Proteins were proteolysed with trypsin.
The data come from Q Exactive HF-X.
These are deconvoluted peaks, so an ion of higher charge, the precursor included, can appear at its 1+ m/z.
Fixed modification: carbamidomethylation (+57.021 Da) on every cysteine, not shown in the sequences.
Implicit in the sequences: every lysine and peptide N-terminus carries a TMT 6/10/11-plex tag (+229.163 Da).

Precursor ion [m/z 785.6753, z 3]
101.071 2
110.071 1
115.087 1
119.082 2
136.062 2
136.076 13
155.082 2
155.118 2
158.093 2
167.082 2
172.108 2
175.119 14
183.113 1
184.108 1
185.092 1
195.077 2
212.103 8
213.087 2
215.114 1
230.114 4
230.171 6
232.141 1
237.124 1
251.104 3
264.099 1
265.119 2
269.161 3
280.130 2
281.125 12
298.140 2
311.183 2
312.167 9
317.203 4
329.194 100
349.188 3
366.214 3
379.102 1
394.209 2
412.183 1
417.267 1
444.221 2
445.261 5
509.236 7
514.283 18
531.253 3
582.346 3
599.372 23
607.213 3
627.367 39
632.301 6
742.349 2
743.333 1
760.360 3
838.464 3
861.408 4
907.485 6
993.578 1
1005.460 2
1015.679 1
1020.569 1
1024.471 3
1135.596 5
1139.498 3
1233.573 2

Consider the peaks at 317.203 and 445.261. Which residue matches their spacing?
It works out to 128.058, which fits glutamine (Q) (residue mass 128.059).

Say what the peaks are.
y1 at 175.119, y2 at 232.141, y3 at 329.194, y4 at 444.221, y5 at 531.253, y6 at 632.301, y7 at 760.360, y8 at 861.408, y9 at 1024.471, y10 at 1139.498, b1 at 317.203, b2 at 445.261, y1-NH3 at 158.093, y2-NH3 at 215.114, y3-H2O at 311.183, y3-NH3 at 312.167, y7-H2O at 742.349, y7-NH3 at 743.333, b3-H3PO4 at 514.283, b4-H3PO4 at 627.367, b6-H3PO4 at 838.464, b7-H3PO4 at 1005.460, b9-H3PO4 at 1233.573, a2 at 417.267, PG internal at 155.082, PN-CO internal at 184.108, DP-CO internal at 185.092, PN internal at 212.103, DP internal at 213.087, TQ internal at 230.114, YT-CO internal at 237.124, YT internal at 265.119, PNS(ph) internal at 379.102, PNS(ph)LD internal at 607.213, immonium Q at 101.071, immonium Y at 136.076, cleaved tag at 230.171

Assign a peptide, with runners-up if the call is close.
SQS(ph)LPNS(ph)LDYTQTSDPGR, probability 0.99

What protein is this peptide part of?
Regulator of microtubule dynamics protein 3 (RMDN3, Q96TC7), residues 44 to 61.

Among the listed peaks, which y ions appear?
y1, y2, y3, y4, y5, y6, y7, y8, y9 and y10.